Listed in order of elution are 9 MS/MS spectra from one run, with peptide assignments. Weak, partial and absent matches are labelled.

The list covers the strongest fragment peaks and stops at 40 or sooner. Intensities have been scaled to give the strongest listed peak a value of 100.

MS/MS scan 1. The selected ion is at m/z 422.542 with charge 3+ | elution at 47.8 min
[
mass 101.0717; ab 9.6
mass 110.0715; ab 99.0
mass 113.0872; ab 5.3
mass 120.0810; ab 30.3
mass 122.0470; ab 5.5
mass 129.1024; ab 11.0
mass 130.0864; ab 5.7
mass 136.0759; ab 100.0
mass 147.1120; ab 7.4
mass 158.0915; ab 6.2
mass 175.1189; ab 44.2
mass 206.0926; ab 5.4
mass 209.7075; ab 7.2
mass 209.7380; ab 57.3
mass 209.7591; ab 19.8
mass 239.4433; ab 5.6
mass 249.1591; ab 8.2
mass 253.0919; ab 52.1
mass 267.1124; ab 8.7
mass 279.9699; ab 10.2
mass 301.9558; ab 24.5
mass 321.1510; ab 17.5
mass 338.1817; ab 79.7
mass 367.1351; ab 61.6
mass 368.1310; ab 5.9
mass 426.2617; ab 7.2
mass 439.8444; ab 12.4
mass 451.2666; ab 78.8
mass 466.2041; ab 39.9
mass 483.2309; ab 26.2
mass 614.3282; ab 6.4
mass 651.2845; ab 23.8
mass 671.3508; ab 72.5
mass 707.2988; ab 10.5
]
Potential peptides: {"DHNVQGYIYR at M+1": "99%"}
PTMs: none
Monoisotopic mass: 1263.5996 Da
Stretches of unproven order: D1-H2
Peak annotations: [(175.12, "y1+ +R"), (338.18, "y2+ +Y"), (451.27, "y3+ +I"), (614.33, "y4+ +Y"), (671.35, "y5+ +G"), (253.09, "b2+ +DH"), (367.14, "b3+ +N"), (466.20, "b4+ +V"), (651.28, "b6+ +QG"), (158.09, "y1-NH3+"), (101.07, "imm. Q"), (110.07, "imm. H"), (136.08, "imm. Y")]

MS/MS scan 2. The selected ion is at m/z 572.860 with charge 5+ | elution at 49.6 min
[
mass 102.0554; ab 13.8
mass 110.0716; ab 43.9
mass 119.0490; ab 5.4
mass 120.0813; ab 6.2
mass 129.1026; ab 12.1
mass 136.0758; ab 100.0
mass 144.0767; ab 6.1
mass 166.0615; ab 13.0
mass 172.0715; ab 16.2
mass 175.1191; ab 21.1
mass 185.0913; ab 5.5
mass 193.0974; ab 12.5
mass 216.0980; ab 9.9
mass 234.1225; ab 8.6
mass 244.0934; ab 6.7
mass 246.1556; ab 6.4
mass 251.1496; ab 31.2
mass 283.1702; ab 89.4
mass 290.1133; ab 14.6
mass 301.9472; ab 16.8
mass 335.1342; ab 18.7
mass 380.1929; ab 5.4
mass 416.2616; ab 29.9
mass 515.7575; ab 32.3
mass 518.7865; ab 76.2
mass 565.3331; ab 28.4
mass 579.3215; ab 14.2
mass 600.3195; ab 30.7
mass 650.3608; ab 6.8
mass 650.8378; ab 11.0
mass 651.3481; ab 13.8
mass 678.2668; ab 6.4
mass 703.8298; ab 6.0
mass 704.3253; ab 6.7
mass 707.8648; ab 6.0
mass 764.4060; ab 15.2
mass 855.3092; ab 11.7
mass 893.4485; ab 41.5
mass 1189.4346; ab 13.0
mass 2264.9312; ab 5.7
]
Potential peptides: {"NGYSDEHQEEPSANTYGSVIDPHRR at M+2": "85%"}
PTMs: none
Monoisotopic mass: 2857.2652 Da
Stretches of unproven order: N1-G2, S4-E10, P11-A13, G17-D21, P22-R24
Peak annotations: [(175.12, "y1+ +R"), (565.33, "y4+ +PHR"), (283.17, "y4++"), (518.79, "y9++"), (600.32, "y10++ +Y"), (650.84, "y11++ +T"), (707.86, "y12++ +N"), (172.07, "b2+ +NG"), (335.13, "b3+ +Y"), (1189.43, "b10+"), (678.27, "b12-H2O++"), (144.08, "a2+"), (185.09, "internal-PS"), (216.10, "internal-NT"), (102.06, "imm. E"), (110.07, "imm. H"), (136.08, "imm. Y")]

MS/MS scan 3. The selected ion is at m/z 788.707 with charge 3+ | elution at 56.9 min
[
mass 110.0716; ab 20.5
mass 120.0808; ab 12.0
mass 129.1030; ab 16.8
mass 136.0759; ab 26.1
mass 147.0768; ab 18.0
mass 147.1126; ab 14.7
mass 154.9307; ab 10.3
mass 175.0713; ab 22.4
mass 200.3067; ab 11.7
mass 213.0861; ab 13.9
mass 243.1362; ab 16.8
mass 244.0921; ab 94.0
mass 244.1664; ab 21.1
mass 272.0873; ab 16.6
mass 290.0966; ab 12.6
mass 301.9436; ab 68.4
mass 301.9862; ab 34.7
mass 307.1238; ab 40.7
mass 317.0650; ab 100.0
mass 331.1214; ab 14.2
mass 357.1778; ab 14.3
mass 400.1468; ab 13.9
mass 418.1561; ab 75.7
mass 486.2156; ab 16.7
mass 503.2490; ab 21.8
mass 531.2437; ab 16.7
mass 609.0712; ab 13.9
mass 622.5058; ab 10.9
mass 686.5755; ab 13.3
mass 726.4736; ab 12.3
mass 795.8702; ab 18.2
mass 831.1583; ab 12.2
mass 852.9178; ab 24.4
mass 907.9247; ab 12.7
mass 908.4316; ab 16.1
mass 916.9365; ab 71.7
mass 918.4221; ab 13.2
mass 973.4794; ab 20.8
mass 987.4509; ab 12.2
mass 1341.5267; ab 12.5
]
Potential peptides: {"SSDQIELDDDDFQETRPKPK at M+1": "90%"}
PTMs: none
Monoisotopic mass: 2362.0925 Da
Stretches of unproven order: E6-L7, D8-E14, T15-K18
Peak annotations: [(147.11, "y1+ +K"), (244.17, "y2+ +P"), (726.47, "y6+"), (795.87, "y13++"), (916.94, "y15++ +EL"), (973.48, "y16++ +I"), (175.07, "b2+ +SS"), (290.10, "b3+ +D"), (418.16, "b4+ +Q"), (531.24, "b5+ +I"), (129.10, "y1-H2O+"), (907.92, "y15-H2O++"), (908.43, "y15-NH3++"), (272.09, "b3-H2O+"), (400.15, "b4-H2O+"), (147.08, "a2+"), (503.25, "a5+"), (357.18, "internal-DQI"), (486.22, "internal-DQIE"), (120.08, "imm. F")]

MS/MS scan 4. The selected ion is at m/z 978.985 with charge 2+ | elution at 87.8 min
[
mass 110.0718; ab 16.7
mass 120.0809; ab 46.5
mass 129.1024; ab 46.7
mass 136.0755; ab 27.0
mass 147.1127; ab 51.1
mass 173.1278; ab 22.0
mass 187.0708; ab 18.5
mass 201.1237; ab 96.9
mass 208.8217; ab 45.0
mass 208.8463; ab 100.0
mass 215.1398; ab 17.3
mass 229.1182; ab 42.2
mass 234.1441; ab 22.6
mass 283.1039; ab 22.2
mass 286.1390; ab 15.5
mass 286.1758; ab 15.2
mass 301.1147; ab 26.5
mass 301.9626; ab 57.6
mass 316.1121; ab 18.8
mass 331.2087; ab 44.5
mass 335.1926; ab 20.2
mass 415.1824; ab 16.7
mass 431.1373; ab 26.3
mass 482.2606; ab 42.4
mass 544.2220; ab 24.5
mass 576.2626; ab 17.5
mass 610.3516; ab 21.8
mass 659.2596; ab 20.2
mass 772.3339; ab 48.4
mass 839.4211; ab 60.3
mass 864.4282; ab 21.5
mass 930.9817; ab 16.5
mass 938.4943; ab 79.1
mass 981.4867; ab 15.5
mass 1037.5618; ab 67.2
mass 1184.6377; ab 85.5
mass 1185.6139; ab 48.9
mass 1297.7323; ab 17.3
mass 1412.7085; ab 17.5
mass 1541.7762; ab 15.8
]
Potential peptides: {"DIGEEDLFVVNDKFTSK at M+1": "99%"}
PTMs: none
Monoisotopic mass: 1954.9524 Da
Stretches of unproven order: D1-I2, N11-D12
Peak annotations: [(147.11, "y1+ +K"), (234.14, "y2+ +S"), (335.19, "y3+ +T"), (482.26, "y4+ +F"), (610.35, "y5+ +K"), (839.42, "y7+ +ND"), (938.49, "y8+ +V"), (1037.56, "y9+ +V"), (1184.64, "y10+ +F"), (1541.78, "y13+ +EDL"), (864.43, "y15++ +GE"), (229.12, "b2+ +DI"), (286.14, "b3+ +G"), (415.18, "b4+ +E"), (544.22, "b5+ +E"), (659.26, "b6+ +D"), (772.33, "b7+ +L"), (129.10, "y1-H2O+"), (201.12, "a2+"), (187.07, "internal-GE"), (316.11, "internal-GEE"), (431.14, "internal-GEED"), (120.08, "imm. F")]

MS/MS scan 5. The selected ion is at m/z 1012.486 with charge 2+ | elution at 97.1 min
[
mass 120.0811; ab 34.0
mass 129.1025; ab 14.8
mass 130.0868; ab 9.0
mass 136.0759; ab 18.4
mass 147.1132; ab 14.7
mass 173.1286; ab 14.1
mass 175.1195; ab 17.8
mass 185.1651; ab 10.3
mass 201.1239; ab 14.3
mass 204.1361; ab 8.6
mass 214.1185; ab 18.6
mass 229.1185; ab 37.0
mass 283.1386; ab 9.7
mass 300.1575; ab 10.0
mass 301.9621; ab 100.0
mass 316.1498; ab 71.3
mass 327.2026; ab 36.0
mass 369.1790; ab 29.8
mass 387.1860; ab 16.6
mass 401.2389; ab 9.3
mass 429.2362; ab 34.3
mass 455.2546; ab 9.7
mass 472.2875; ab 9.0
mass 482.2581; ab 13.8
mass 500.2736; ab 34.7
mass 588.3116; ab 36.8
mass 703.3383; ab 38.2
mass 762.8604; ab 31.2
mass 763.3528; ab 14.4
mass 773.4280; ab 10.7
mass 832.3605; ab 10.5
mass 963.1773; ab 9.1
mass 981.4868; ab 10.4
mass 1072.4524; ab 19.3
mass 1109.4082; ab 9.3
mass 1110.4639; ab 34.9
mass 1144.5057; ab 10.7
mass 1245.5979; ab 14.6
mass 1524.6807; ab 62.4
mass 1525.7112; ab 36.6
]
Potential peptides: {"SIDLAPFGIDYEN[Deamidated]NVGNGK": "80%", "SIDLAPFGIDYENNVGN[Deamidated]GK": "15%"}
Peak annotations for the first candidate: [(147.11, "y1+ +K"), (204.14, "y2+ +G"), (588.31, "y6+"), (703.34, "y7+ +N[Deamidated]"), (1110.46, "y10+ +DYE"), (762.86, "y14++"), (201.12, "b2+ +SI"), (316.15, "b3+ +D"), (429.24, "b4+ +L"), (500.27, "b5+ +A"), (129.10, "y1-H2O+"), (130.09, "y1-NH3+"), (482.26, "b5-H2O+"), (173.13, "a2+"), (401.24, "a4+"), (214.12, "internal-NV"), (229.12, "internal-ID"), (300.16, "internal-DLA"), (120.08, "imm. F"), (136.08, "imm. Y")]

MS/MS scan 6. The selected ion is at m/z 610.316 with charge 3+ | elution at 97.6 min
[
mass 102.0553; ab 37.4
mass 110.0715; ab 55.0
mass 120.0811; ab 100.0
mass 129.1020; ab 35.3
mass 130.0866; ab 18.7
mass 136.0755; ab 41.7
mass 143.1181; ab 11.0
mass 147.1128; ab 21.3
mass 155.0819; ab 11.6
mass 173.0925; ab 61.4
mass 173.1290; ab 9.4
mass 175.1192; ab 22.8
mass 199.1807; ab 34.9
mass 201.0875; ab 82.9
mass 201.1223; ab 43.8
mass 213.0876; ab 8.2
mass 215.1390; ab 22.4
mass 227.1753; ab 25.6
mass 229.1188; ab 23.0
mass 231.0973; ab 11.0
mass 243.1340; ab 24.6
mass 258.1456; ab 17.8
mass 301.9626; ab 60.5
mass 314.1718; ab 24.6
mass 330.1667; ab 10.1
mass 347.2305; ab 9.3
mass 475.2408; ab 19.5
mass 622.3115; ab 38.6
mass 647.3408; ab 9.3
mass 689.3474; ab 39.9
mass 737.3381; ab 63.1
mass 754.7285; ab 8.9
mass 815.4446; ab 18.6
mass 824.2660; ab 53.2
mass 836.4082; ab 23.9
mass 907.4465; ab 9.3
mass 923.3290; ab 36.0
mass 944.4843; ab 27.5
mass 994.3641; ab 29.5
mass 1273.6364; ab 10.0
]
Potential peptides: {"AEILETEVEW[Dioxidation]LHSIK": "85%"}
PTMs: dioxidation on W10
Monoisotopic mass: 1827.9254 Da
Stretches of unproven order: A1-E2, L4-E5, T6-V8, W10-H12, S13-I14
Peak annotations: [(147.11, "y1+ +K"), (347.23, "y3+ +SI"), (815.44, "y6+ +W[Dioxidation]LH"), (944.48, "y7+ +E"), (1273.64, "y10+ +TEV"), (201.09, "b2+ +AE"), (314.17, "b3+ +I"), (129.10, "y1-H2O+"), (130.09, "y1-NH3+"), (173.09, "a2+"), (330.17, "internal-TEV"), (102.06, "imm. E"), (110.07, "imm. H")]

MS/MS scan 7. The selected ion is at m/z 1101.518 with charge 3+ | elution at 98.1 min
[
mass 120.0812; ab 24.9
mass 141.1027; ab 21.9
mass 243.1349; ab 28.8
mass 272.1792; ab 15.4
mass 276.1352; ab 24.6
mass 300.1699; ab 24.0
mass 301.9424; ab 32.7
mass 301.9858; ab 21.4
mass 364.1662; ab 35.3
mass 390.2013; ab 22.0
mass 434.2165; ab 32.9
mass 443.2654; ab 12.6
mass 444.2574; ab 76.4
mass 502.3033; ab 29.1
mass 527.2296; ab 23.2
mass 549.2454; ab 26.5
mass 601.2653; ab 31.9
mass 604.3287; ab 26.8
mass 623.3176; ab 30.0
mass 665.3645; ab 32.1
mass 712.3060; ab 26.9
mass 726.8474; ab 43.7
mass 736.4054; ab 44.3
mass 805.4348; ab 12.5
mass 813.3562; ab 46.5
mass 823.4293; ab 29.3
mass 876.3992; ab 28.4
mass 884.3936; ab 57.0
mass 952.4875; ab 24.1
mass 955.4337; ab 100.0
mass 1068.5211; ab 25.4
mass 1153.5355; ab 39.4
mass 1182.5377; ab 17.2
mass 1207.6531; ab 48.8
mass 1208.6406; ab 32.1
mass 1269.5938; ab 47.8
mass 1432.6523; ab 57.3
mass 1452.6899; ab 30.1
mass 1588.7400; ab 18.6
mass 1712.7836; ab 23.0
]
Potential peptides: {"GILEQERGPC[Carbamidomethyl]DQDTLGVYSNLAATYDAMGR at M+2": "90%"}
PTMs: carbamidomethylation on C10
Monoisotopic mass: 3299.5187 Da
Stretches of unproven order: G1-L15, G16-V17, A27-R30
Peak annotations: [(434.22, "y4+"), (549.25, "y5+ +D"), (712.31, "y6+ +Y"), (813.36, "y7+ +T"), (884.39, "y8+ +A"), (955.43, "y9+ +A"), (1068.52, "y10+ +L"), (1182.54, "y11+ +N"), (1269.59, "y12+ +S"), (1432.65, "y13+ +Y"), (1588.74, "y15+ +GV"), (1712.78, "b15+"), (876.40, "b16-H2O++")]

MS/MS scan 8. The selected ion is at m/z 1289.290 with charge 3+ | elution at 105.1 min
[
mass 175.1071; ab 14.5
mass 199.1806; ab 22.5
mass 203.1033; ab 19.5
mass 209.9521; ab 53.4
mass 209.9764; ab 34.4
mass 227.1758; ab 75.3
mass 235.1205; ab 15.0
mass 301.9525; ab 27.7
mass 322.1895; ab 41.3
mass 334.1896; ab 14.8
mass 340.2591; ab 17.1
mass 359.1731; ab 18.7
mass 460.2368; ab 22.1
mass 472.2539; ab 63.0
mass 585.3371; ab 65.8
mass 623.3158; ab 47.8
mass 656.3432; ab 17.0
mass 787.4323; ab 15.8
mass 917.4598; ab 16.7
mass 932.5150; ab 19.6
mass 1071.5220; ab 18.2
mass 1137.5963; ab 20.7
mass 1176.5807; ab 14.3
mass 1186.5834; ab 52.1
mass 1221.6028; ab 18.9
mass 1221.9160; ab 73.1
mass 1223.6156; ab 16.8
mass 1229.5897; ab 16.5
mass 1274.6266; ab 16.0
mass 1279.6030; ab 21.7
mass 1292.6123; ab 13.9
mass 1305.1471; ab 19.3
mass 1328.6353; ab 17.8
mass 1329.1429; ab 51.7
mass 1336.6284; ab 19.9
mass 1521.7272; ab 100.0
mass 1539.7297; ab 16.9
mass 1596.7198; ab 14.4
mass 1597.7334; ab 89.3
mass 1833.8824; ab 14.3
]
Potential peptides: {"TTPGGFLISEGTM[Oxidation]VSPGSAGFPHVPGIYSDEQVEAWK at M+1": "55%"}
Peak annotations: [(1521.73, "y13+"), (1229.59, "y23++"), (203.10, "b2+ +TT"), (787.43, "b8+"), (656.34, "b7-H2O+"), (175.11, "a2+")]

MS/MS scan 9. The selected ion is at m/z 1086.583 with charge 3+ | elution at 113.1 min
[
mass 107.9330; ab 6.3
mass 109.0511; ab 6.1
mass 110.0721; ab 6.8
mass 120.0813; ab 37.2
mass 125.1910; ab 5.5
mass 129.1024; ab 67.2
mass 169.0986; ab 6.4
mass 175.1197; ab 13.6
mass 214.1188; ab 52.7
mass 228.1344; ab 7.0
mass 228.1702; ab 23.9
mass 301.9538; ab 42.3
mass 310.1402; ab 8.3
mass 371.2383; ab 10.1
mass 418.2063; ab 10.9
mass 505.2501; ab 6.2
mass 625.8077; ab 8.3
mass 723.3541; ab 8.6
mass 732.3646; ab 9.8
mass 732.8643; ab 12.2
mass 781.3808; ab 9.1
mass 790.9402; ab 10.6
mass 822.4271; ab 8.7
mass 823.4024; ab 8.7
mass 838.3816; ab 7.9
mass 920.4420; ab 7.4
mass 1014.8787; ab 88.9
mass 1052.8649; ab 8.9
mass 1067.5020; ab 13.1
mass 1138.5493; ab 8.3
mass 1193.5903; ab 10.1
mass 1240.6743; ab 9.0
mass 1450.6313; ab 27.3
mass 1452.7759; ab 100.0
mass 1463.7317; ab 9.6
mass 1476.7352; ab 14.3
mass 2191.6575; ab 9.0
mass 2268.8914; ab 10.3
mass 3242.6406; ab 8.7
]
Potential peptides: {"VNPPDHYIDILEGIVKPDGDITIEQLPVR at M+2": "90%"}
PTMs: none
Monoisotopic mass: 3254.7187 Da
Stretches of unproven order: V1-N2, P3-G13, I14-V15, P17-L26, P27-V28
Peak annotations: [(175.12, "y1+ +R"), (371.24, "y3+ +PV"), (1452.78, "y13+"), (790.94, "y14++ +K"), (1014.88, "y27+++"), (214.12, "b2+ +VN"), (1463.73, "b13+"), (732.36, "b13++"), (505.25, "b5-H2O+"), (723.35, "b13-H2O++"), (310.14, "internal-PPD"), (110.07, "imm. H"), (732.86, "b13++ 13C")]

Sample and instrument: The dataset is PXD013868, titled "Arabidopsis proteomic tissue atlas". Source species: Arabidopsis thaliana. Tissues homogenized, trypsin digested; full proteome fractionated by hydrophilic strong anion exchange (24 fractions), phosphopeptides IMAC-enriched and basic RP fractionated; native SEC (Superose 6, 80 fractions); DDA on Q Exactive HF. Experimental condition: strain: Columbia-0; genotype: wild type. Proteins were subjected to digestion with trypsin. The mass spectrometer used was Q Exactive HF, with HCD as the fragmentation method.